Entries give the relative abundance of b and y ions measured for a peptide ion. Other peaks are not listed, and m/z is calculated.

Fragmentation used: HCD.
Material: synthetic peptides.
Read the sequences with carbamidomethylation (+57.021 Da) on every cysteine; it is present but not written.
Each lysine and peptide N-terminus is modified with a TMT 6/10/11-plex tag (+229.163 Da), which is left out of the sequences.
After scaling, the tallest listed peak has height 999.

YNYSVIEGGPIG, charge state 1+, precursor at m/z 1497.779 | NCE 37
393.234		260 b1
507.276		350 b2
642.346		330 y7
670.340		410 b3
757.372		999 b4
828.446		330 y9
856.440		500 b5
969.524		230 b6
1098.567		90 b7
1155.588		70 b8
1212.610		60 b9

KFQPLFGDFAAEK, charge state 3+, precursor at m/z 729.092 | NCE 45
294.218		190 b1++
367.752		280 b2++
376.276		450 y1
431.781		999 b3++
480.308		130 b4++
505.318		210 y2
536.850		110 b5++
576.355		260 y3
587.428		260 b1
610.384		30 b6++
638.895		10 b7++
647.393		140 y4
696.408		120 b8++
734.497		120 b2
794.461		90 y5
862.555		170 b3
909.488		20 y6
966.509		60 y7
1072.692		10 b5
1113.578		30 y8
1323.715		10 y10
1391.809		10 b8

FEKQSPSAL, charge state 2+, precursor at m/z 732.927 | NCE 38
132.102		30 y1
203.139		50 y2
290.171		20 y3
377.239		220 b1
387.224		240 y4
474.256		50 y5
496.302		470 b4++
506.281		290 b2
539.818		999 b5++
588.345		80 b6++
631.861		979 b7++
667.379		609 b8++
863.539		90 b3
959.572		150 y7
991.598		180 b4
1078.630		170 b5
1088.615		120 y8

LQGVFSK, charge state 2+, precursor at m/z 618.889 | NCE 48
343.254		999 b1
376.276		509 y1
463.308		480 y2
471.313		679 b2
528.334		799 b3
610.376		480 y3
627.403		320 b4
709.445		70 y4
766.466		160 y5
774.471		90 b5
894.525		90 y6